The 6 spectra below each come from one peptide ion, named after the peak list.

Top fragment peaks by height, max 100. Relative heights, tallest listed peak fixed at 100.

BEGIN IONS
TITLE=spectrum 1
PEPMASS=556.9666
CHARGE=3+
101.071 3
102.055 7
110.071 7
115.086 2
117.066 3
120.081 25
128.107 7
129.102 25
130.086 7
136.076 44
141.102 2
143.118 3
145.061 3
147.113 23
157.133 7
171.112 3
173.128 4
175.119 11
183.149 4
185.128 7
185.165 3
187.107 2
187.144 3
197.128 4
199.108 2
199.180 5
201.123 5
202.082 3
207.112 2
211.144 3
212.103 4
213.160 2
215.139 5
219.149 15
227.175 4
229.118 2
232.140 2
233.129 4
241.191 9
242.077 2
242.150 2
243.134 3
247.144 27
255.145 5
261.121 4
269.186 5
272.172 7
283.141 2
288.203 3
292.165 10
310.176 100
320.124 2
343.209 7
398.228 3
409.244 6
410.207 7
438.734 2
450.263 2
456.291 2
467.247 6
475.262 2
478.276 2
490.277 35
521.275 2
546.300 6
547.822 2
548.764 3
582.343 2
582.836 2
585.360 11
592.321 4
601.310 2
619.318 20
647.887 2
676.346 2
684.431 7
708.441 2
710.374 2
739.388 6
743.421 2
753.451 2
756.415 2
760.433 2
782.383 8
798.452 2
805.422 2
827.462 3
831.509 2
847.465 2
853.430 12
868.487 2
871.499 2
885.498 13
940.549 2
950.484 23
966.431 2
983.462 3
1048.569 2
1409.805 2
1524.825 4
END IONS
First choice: GSDDIQLLHTDTLIK
Reliability: good
Explained intensity: 13%
Cleavages seen: 7 of 14
Explained peaks: 129.102 is y1-H2O | 147.113 is y1 | 130.086 is y1-NH3 | 110.071 is Imm-H | 1524.825 is y13 | 187.144 is y3++ | 101.071 is Imm-Q | 145.061 is b2 | 827.462 is y7 | 117.066 is a2 | 940.549 is y8 | 582.836 is y10-NH3++ | 582.343 is y10-H2O++ | 1409.805 is y12 | 242.077 is b3-H2O | 647.887 is y11++

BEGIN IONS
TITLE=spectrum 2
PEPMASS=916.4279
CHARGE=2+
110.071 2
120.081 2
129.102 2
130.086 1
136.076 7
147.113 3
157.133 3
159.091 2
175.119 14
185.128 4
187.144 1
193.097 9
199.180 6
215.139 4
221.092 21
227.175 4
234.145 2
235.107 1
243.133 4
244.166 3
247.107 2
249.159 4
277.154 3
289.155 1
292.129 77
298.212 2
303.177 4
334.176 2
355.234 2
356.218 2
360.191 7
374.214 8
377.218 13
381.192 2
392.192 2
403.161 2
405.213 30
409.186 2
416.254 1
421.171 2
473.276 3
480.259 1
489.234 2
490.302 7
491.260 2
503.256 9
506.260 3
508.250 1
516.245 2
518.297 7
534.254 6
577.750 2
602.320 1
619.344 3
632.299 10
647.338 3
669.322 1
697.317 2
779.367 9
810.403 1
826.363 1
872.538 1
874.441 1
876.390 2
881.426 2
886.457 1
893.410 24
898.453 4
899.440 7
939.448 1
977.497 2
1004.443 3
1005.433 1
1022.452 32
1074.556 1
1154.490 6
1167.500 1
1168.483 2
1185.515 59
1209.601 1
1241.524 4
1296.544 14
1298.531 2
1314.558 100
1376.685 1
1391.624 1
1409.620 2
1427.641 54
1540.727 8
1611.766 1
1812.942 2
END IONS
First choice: GYALIEYENFEEAQR
Reliability: firm
Explained intensity: 83%
Cleavages seen: 13 of 14
Explained peaks: 1314.558 is y10 | 292.129 is b3 | 1185.515 is y9 | 1427.641 is y11 | 1022.452 is y8 | 405.213 is b4 | 893.410 is y7 | 221.092 is b2 | 175.119 is y1 | 1296.544 is y10-H2O | 377.218 is a4 | 632.299 is y5 | 193.097 is a2 | 779.367 is y6 | 503.256 is y4 | 374.214 is y3 | 1540.727 is y12 | 136.076 is Imm-Y | 490.302 is a5 | 518.297 is b5 | 199.180 is LI-CO internal | 303.177 is y2 | 185.128 is AL internal | 243.133 is IE internal | 227.175 is LI internal | 215.139 is IE-CO internal | 619.344 is a6 | 1004.443 is y8-H2O | 647.338 is b6 | 157.133 is AL-CO internal | 120.081 is Imm-F | 298.212 is ALI internal | 1168.483 is y9-NH3 | 356.218 is LIE internal | 1409.620 is y11-H2O | 876.390 is y7-NH3 | 1005.433 is y8-NH3 | 1611.766 is y13 | 810.403 is b7 | 235.107 is YA internal | 1167.500 is y9-H2O | 939.448 is b8

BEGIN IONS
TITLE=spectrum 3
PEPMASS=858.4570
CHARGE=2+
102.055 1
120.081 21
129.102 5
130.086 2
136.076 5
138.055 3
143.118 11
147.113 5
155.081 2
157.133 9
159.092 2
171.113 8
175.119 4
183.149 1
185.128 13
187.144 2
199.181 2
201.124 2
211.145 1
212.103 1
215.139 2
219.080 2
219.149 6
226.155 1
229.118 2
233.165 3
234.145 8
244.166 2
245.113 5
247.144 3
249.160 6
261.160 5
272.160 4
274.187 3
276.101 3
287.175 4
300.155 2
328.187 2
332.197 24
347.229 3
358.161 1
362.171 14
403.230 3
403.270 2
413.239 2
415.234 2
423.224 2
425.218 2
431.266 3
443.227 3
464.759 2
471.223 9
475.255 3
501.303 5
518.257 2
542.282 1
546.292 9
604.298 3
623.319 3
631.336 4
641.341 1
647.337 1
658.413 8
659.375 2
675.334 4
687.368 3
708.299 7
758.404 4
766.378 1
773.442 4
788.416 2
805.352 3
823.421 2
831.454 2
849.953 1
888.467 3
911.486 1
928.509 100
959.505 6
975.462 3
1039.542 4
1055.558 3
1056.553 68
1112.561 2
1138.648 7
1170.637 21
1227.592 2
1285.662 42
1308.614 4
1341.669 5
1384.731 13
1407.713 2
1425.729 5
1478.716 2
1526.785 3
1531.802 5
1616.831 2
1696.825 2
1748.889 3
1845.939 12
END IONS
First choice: AIFVDLEPTVIDEVR
Reliability: good
Explained intensity: 53%
Cleavages seen: 12 of 14
Explained peaks: 928.509 is y8 | 1285.662 is y11 | 332.197 is b3 | 120.081 is Imm-F | 1170.637 is y10 | 362.171 is FVD internal | 1384.731 is y12 | 185.128 is b2 | 157.133 is a2 | 546.292 is b5 | 219.149 is FV-CO internal | 1531.802 is y13 | 261.160 is IF internal | 1039.542 is y9-H2O | 175.119 is y1 | 631.336 is y5 | 247.144 is FV internal | 403.230 is y3 | 274.187 is y2 | 431.266 is b4 | 233.165 is IF-CO internal | 475.255 is IFVD internal | 659.375 is b6 | 518.257 is y4 | 464.759 is y8++ | 831.454 is y7 | 229.118 is DL internal | 403.270 is a4 | 788.416 is b7 | 201.124 is TV internal | 328.187 is VDL internal | 911.486 is y8-NH3 | 358.161 is DLE internal | 849.953 is precursor-NH3++ | 102.055 is Imm-E

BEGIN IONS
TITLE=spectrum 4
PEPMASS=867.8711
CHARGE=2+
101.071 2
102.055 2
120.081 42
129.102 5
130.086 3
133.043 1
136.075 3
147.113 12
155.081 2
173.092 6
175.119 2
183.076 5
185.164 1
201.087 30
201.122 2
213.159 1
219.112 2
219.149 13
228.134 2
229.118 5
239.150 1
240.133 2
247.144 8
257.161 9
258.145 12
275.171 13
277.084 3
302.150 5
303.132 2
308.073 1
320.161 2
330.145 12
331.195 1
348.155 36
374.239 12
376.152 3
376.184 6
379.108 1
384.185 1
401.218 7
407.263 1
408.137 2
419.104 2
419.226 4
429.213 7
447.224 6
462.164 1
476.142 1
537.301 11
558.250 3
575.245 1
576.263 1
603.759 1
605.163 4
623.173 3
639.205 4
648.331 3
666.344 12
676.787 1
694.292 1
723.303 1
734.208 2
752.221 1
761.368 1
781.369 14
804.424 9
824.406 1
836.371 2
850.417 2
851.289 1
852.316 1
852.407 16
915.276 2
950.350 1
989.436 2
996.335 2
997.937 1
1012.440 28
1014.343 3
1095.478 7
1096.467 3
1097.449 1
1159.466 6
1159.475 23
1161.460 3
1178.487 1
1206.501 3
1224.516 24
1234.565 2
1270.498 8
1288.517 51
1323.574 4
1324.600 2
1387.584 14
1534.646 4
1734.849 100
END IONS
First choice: EAFVEM[+15.9949]C[+57.0215]ADEYVQK
Reliability: firm
Explained intensity: 71%
Cleavages seen: 12 of 13
Explained peaks: 1288.517 is y10 | 120.081 is Imm-F | 348.155 is b3 | 201.087 is b2 | 1012.440 is y8 | 1224.516 is y10-CH4SO | 1159.475 is y9 | 852.407 is y7 | 781.369 is y6 | 1387.584 is y11 | 219.149 is FV-CO internal | 275.171 is y2 | 374.239 is y3 | 666.344 is y5 | 147.113 is y1 | 258.145 is y2-NH3 | 330.145 is b3-H2O | 537.301 is y4 | 257.161 is y2-H2O | 247.144 is FV internal | 1270.498 is y10-H2O | 1095.478 is y9-CH4SO | 429.213 is b4-H2O | 173.092 is a2 | 447.224 is b4 | 376.184 is FVE internal | 183.076 is b2-H2O | 229.118 is VE internal | 129.102 is y1-H2O | 419.226 is a4 | 1534.646 is y12 | 130.086 is y1-NH3 | 558.250 is b5-H2O | 648.331 is y5-H2O | 277.084 is EM[+15.9949] internal | 136.075 is Imm-Y | 376.152 is VEM[+15.9949] internal | 102.055 is a1 | 201.122 is VE-CO internal | 219.112 is AF internal | 408.137 is DEY internal | 101.071 is Imm-Q | 228.134 is VQ internal | 320.161 is a3 | 476.142 is C[+57.0215]ADE internal | 308.073 is M[+15.9949]C[+57.0215] internal | 576.263 is b5 | 133.043 is Imm-C(cam) | 379.108 is M[+15.9949]C[+57.0215]A internal | 694.292 is y11++ | 723.303 is b6

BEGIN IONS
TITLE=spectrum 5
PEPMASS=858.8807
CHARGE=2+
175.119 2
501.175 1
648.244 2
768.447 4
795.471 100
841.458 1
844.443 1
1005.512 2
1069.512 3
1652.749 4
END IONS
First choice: [-17.0265]-QM[+15.9949]QNFPFYDKPM[+15.9949]R
Reliability: good
Explained intensity: 9%
Cleavages seen: 3 of 12
Explained peaks: 1069.512 is y8 | 1005.512 is y8-CH4SO | 175.119 is y1 | 648.244 is b5 | 501.175 is b4

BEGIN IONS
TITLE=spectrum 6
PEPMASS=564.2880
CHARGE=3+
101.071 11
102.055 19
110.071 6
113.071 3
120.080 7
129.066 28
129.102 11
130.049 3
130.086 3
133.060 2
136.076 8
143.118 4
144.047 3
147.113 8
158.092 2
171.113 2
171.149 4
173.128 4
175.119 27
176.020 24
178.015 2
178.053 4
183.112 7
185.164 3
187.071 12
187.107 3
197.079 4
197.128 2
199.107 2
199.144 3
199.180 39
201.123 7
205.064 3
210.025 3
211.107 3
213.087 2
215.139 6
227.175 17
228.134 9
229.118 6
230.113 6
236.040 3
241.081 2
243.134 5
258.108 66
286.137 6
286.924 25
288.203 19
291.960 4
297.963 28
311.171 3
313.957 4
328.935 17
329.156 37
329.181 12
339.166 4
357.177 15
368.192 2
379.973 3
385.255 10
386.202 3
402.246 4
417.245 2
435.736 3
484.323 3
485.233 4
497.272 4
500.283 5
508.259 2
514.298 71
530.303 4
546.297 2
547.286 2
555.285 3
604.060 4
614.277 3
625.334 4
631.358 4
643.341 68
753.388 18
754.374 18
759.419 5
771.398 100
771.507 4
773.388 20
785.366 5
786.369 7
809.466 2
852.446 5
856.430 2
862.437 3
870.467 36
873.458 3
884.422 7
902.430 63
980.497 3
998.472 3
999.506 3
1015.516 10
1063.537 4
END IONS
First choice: ADPFLLNYNPEELR
Reliability: good
Not ruled out: ADPFLLNYNEPELR, speculative
These differ by one swap of neighbours.
Explained intensity: 33%
Cleavages seen: 6 of 13
Explained peaks, taking the likeliest candidate: 771.398 is b7 | 643.341 is y5 | 902.430 is y7-H2O | 175.119 is y1 | 288.203 is y2 | 102.055 is Imm-E | 753.388 is b7-H2O | 754.374 is b7-NH3 | 187.071 is b2 | 136.076 is Imm-Y | 120.080 is Imm-F | 625.334 is y5-H2O | 158.092 is y1-NH3 | 417.245 is y3

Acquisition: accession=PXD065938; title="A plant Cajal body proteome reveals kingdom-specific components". Sample from Nicotiana benthamiana. Proteolysis: trypsin. Fragments with a clear isotope pattern were recalculated as singly charged ions.